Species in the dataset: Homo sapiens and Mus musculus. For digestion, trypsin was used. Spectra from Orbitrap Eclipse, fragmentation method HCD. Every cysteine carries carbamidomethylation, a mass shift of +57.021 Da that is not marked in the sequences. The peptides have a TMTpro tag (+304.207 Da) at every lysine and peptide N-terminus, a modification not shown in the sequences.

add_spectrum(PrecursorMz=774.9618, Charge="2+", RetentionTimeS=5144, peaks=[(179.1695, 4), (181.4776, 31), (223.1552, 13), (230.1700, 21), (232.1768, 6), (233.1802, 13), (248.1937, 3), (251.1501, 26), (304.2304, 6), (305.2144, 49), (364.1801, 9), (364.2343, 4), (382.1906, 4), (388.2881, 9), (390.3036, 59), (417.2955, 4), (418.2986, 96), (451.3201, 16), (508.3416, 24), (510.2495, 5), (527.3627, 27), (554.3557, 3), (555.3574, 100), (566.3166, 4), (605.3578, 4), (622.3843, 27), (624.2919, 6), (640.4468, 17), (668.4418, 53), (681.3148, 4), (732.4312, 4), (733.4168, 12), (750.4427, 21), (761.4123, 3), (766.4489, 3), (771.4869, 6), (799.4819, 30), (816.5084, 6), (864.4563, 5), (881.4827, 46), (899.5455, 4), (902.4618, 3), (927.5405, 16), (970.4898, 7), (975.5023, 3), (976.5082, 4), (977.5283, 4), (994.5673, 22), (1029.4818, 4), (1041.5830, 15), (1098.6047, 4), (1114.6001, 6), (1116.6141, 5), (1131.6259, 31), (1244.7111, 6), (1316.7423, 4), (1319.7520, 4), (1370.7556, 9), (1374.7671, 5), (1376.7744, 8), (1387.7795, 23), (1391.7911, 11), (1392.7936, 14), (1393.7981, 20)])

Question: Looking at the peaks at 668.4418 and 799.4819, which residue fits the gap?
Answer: gap=131.0401; residue=methionine (M); residue mass=131.0405

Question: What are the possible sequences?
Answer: IHLMQNGK 99%

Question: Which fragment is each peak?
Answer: b2 555.3574, b1 418.2986, a1 390.3036, b3 668.4418, whole tag 305.2144, y5 881.4827, y7 1131.6259, b4 799.4819, a2 527.3627, y3 622.3843, internal HL 251.1501, y2 508.3416, y6 994.5673, y4 750.4427, a3 640.4468, y1 451.3201, b5 927.5405, b6 1041.5830, internal HL-CO 223.1552, y4-NH3 733.4168, y7-NH3 1114.6001, a4 771.4869, internal HLMQ 510.2495, y5-NH3 864.4563, y7^2 566.3166, b7 1098.6047, internal HLM 382.1906, y4-H2O 732.4312, y3-NH3 605.3578, a5 899.5455, prec-NH3^2 766.4489

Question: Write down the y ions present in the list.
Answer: y1, y2, y3, y4, y5, y6 and y7.

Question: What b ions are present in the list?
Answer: b1, b2, b3, b4, b5, b6 and b7.

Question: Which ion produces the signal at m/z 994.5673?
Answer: The peak at m/z 994.5673 comes from y6, that is, the last 6 residues (LMQNGK), charge 1+.

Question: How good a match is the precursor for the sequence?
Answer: Calculation gives m/z 774.9624, hence an error of -0.8 ppm.